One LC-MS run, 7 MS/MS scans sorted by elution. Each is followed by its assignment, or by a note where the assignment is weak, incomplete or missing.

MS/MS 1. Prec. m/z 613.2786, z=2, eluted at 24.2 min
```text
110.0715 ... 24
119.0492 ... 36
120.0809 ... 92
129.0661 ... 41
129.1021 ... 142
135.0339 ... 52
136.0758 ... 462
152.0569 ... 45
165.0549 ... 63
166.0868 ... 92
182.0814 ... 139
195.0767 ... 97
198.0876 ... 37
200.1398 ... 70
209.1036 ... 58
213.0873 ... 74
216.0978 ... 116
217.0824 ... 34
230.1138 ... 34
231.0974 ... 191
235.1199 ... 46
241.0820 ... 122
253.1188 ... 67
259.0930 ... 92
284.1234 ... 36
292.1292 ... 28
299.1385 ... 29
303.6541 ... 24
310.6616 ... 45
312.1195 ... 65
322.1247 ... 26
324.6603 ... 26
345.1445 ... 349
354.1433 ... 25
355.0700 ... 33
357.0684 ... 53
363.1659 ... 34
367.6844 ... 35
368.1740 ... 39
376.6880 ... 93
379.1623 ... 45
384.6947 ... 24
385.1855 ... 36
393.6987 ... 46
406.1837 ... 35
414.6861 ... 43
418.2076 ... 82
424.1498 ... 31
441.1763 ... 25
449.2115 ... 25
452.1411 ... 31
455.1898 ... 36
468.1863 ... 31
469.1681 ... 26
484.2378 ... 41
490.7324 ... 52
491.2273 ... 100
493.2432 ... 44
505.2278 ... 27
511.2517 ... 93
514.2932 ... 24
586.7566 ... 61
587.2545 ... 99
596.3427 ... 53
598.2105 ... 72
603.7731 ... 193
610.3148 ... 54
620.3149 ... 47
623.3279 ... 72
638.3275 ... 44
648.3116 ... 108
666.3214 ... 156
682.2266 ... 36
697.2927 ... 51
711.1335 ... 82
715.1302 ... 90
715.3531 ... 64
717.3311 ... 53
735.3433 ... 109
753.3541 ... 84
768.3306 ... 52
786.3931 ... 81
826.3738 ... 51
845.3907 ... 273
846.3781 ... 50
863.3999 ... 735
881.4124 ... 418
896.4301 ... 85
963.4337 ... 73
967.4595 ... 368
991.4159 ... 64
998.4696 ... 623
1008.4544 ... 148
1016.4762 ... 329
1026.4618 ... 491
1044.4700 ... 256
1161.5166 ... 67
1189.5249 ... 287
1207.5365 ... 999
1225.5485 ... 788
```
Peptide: EEAKAHSQYY [confident, 99%]
Modifications: none
Formula: C54H76N14O19
Monoisotopic mass: 1224.5411 Da
Matched intensity: 49%
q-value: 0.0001
Taxon: Homo sapiens
Residues whose order the peaks leave open: none
Peak annotations: 110.0715 -> immonium H | 136.0758 -> immonium Y | 182.0814 -> y1+ | 231.0974 -> a2+ | 241.0820 -> b2-H2O+ | 259.0930 -> b2+ | 312.1195 -> b3-H2O+ | 324.6603 -> b6-H2O++ | 345.1445 -> y2+ | 368.1740 -> b7-H2O++ | 379.1623 -> int(SQY) | 455.1898 -> y3-H2O+ | 484.2378 -> y8++ | 511.2517 -> b5-H2O+ | 638.3275 -> a6+ | 648.3116 -> b6-H2O+ | 666.3214 -> b6+ | 697.2927 -> y5+ | 735.3433 -> b7-H2O+ | 753.3541 -> b7+ | 768.3306 -> y6+ | 863.3999 -> b8-H2O+ | 881.4124 -> b8+ | 896.4301 -> y7+ | 967.4595 -> y8+ | 1016.4762 -> a9+ | 1026.4618 -> b9-H2O+ | 1044.4700 -> b9+ | 1225.5485 -> precursor+

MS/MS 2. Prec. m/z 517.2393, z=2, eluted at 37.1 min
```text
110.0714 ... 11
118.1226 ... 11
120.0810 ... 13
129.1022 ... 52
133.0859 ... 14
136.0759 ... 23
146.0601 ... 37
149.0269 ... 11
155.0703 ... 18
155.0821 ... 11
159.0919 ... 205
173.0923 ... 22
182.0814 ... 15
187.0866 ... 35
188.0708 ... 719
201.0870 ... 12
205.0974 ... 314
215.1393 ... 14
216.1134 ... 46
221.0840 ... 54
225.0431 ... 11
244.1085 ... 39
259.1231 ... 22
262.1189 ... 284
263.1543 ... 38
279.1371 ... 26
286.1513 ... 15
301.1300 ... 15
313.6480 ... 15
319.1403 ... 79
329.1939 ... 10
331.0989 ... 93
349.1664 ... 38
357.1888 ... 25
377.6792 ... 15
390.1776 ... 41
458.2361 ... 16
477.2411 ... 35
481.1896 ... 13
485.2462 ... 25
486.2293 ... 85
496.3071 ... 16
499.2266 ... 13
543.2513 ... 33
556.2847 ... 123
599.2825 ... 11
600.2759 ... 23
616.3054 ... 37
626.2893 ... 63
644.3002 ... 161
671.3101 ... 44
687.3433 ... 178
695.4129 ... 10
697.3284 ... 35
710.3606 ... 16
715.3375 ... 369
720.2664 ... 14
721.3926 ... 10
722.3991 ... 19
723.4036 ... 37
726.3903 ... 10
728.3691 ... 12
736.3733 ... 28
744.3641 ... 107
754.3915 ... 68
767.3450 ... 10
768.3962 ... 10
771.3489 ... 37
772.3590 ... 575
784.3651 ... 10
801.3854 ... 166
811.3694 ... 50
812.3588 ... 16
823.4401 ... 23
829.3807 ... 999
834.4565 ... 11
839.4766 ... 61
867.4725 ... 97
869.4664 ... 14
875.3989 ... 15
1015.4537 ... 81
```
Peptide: REAEGTAGGW [confident, 99%]
Modifications: none
Formula: C43H64N14O16
Monoisotopic mass: 1032.4625 Da
Matched intensity: 66%
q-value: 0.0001
Taxon: Homo sapiens
Residues whose order the peaks leave open: R1-E2
Peak annotations: 155.0821 -> int(TA-H2O) | 159.0919 -> immonium W | 173.0923 -> int(TA) | 187.0866 -> y1-H2O+ | 201.0870 -> int(EA) | 205.0974 -> y1+ | 244.1085 -> y2-H2O+ | 262.1189 -> y2+ | 286.1513 -> b2+ | 301.1300 -> y3-H2O+ | 313.6480 -> b6-H2O++ | 319.1403 -> y3+ | 329.1939 -> a3+ | 349.1664 -> b7-H2O++ | 357.1888 -> b3+ | 377.6792 -> b8-H2O++ | 390.1776 -> y4+ | 458.2361 -> a4+ | 486.2293 -> b4+ | 543.2513 -> b5+ | 616.3054 -> a6+ | 626.2893 -> b6-H2O+ | 644.3002 -> b6+ | 687.3433 -> a7+ | 697.3284 -> b7-H2O+ | 715.3375 -> b7+ | 744.3641 -> a8+ | 772.3590 -> b8+ | 801.3854 -> a9+ | 811.3694 -> b9-H2O+ | 812.3588 -> b9-NH3+ | 829.3807 -> b9+

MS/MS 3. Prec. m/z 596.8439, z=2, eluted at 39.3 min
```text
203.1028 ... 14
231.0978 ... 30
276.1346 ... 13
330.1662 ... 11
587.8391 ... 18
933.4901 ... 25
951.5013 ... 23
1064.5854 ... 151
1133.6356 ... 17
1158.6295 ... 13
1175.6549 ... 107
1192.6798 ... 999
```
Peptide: RTEYNLRLK [possible, 60%] / KIIM(+15.99)GLDKMK [unlikely, 10%] / another sequence or form [unlikely, 30%]
More than one peptide fits the precursor and some of the fragments.
Peak annotations, assuming the first: 587.8391 -> precursor-H2O++ | 933.4901 -> b7+ | 1192.6798 -> precursor+

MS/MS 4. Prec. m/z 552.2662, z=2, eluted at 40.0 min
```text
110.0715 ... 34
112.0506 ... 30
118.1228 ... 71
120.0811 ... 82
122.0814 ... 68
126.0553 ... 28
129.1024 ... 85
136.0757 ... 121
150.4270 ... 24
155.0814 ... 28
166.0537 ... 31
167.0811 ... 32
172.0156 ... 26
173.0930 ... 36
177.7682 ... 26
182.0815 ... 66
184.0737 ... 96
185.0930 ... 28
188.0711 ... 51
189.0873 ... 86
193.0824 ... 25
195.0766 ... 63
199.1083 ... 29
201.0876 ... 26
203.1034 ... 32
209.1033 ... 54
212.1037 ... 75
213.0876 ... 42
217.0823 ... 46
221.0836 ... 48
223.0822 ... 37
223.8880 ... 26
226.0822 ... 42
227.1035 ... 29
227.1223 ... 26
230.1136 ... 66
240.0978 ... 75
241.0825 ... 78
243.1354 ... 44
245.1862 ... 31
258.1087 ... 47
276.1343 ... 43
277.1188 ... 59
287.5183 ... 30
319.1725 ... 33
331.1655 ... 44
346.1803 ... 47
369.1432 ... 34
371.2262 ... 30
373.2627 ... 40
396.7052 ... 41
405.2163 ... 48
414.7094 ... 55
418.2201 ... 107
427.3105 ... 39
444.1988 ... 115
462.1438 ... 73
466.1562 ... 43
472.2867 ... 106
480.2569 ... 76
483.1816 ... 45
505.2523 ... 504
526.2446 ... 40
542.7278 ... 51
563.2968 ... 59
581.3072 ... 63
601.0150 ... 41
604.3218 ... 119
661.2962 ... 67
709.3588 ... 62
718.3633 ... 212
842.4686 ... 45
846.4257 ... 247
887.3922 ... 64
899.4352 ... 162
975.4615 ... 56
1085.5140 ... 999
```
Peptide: QEQNVSGRW [confident, 99%]
Modifications: none
Formula: C46H70N16O16
Monoisotopic mass: 1102.5156 Da
Matched intensity: 31%
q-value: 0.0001
Taxon: Homo sapiens
Residues whose order the peaks leave open: G7-R8
Peak annotations: 230.1136 -> a2+ | 240.0978 -> b2-H2O+ | 241.0825 -> b2-NH3+ | 258.1087 -> b2+ | 369.1432 -> b3-NH3+ | 414.7094 -> y7-H2O++ | 418.2201 -> y3+ | 483.1816 -> b4-NH3+ | 505.2523 -> y4+ | 604.3218 -> y5+ | 718.3633 -> y6+ | 846.4257 -> y7+ | 899.4352 -> b8+ | 975.4615 -> y8+

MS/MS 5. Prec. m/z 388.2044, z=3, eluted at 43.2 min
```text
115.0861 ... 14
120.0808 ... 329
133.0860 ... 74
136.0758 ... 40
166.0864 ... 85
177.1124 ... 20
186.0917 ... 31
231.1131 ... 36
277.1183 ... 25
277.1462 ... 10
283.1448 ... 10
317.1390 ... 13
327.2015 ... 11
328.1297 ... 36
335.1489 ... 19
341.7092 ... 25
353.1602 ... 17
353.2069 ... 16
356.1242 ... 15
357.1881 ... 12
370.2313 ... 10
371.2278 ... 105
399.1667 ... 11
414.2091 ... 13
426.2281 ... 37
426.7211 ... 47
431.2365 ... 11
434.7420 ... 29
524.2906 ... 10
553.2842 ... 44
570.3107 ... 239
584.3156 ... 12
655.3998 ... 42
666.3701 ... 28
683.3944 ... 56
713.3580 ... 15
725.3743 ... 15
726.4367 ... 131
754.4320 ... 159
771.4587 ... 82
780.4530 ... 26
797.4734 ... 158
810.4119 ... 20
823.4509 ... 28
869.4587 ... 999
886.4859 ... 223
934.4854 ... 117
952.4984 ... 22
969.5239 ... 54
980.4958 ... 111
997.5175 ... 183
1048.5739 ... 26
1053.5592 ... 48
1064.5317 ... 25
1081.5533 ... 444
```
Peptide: REAGRIADQF [confident, 99%]
Modifications: none
Formula: C49H79N17O16
Monoisotopic mass: 1161.5891 Da
Matched intensity: 59%
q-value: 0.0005
Taxon: Homo sapiens
Residues whose order the peaks leave open: R1-A3
Peak annotations: 120.0808 -> immonium F | 166.0864 -> y1+ | 277.1183 -> y2-NH3+ | 277.1462 -> b5-NH3++ | 357.1881 -> b3+ | 414.2091 -> b4+ | 426.2281 -> b8-H2O++ | 426.7211 -> b8-NH3++ | 553.2842 -> b5-NH3+ | 570.3107 -> b5+ | 655.3998 -> a6+ | 666.3701 -> b6-NH3+ | 683.3944 -> b6+ | 726.4367 -> a7+ | 754.4320 -> b7+ | 869.4587 -> b8+ | 969.5239 -> a9+ | 980.4958 -> b9-NH3+ | 997.5175 -> b9+

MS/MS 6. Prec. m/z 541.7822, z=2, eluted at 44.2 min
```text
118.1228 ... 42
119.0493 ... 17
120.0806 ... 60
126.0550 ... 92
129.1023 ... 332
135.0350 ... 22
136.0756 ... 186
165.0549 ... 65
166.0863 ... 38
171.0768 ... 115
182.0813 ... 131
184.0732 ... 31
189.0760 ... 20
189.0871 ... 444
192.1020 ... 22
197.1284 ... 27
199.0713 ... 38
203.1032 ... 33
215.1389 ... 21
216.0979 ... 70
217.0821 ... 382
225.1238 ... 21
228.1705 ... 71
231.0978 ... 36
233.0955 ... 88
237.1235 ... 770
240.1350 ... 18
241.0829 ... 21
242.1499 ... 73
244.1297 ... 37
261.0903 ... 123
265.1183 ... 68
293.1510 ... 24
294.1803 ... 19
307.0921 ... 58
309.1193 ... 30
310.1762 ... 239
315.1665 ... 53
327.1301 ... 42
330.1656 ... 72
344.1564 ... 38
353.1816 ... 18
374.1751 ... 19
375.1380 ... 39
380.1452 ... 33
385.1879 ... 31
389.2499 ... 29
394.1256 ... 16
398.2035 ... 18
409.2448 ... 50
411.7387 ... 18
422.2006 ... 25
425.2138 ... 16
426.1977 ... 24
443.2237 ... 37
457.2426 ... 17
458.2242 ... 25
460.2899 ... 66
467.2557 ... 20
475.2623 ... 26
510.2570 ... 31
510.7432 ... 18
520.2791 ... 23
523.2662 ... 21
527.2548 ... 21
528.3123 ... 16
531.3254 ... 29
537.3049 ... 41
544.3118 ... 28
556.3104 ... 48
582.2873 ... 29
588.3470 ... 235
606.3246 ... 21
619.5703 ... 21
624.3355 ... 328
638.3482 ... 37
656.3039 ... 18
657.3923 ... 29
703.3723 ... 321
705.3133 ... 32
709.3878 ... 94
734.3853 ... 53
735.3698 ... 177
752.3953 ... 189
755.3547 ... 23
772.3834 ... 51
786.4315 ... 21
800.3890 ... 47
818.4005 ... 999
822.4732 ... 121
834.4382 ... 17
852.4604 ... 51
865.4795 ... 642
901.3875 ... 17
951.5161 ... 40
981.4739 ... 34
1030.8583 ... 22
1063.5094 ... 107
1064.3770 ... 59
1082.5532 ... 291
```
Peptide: MEIAKSEKF [probable, 90%]
Modifications: none
Formula: C48H79N11O15S
Monoisotopic mass: 1081.5478 Da
Matched intensity: 11%
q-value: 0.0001
Taxon: Homo sapiens
Residues whose order the peaks leave open: S6-E7
Peak annotations: 120.0806 -> immonium F | 166.0863 -> y1+ | 233.0955 -> a2+ | 261.0903 -> b2+ | 294.1803 -> y2+ | 374.1751 -> b3+ | 411.7387 -> y7++ | 467.2557 -> y8-H2O++ | 510.2570 -> y4+ | 638.3482 -> y5+ | 709.3878 -> y6+ | 822.4732 -> y7+ | 951.5161 -> y8+ | 1082.5532 -> precursor+
Probable co-eluting peptide: TYDDGAATRL, 2+, precursor 541.76. Ions: 265.1183 -> b2+ | 380.1452 -> b3+ | 389.2499 -> y3+ | 460.2899 -> y4+ | 531.3254 -> y5+ | 588.3470 -> y6+ | 703.3723 -> y7+ | 818.4005 -> y8+

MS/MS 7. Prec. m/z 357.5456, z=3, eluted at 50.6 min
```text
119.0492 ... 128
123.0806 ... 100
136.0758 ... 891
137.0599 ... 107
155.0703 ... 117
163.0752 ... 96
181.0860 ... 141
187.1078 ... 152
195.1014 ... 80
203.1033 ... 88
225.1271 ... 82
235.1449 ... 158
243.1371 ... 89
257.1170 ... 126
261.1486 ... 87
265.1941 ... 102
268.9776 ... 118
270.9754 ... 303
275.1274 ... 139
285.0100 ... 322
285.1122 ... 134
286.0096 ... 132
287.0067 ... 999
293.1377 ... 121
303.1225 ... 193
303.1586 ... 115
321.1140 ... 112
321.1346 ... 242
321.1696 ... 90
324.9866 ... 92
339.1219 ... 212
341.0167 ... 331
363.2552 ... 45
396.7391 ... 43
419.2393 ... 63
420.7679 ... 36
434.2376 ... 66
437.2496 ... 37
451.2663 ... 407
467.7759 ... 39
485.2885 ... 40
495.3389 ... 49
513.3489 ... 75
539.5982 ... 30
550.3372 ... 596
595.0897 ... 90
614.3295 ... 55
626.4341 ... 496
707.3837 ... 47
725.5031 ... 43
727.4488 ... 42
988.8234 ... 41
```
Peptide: TEDVPRKLL [probable, 90%]
Modifications: none
Formula: C47H83N13O15
Monoisotopic mass: 1069.6132 Da
Matched intensity: 10%
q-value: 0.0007
Taxon: Homo sapiens
Residues whose order the peaks leave open: R6-L9
Peak annotations: 203.1033 -> a2+ | 265.1941 -> y4++ | 363.2552 -> y6++ | 420.7679 -> y7++ | 485.2885 -> y8++ | 626.4341 -> y5+ | 725.5031 -> y6+

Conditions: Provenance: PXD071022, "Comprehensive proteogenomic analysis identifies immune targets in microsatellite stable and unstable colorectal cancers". The specimen is from Homo sapiens. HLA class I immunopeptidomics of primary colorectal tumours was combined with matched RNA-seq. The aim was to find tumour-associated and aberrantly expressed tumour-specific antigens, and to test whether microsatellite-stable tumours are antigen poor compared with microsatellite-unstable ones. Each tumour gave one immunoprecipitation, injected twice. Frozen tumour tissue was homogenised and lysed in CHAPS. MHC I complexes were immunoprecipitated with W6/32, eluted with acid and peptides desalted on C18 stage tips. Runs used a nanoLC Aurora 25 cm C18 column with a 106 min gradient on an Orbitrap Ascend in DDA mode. Recorded for this sample: material: primary tumor tissue (sigmoid colon); clinical group: colon adenocarcinoma; extract: HLA class I peptides (W6/32 immunoprecipitation). Which protease was used? None; the peptides were measured undigested. What were the spectra measured on? Orbitrap Ascend.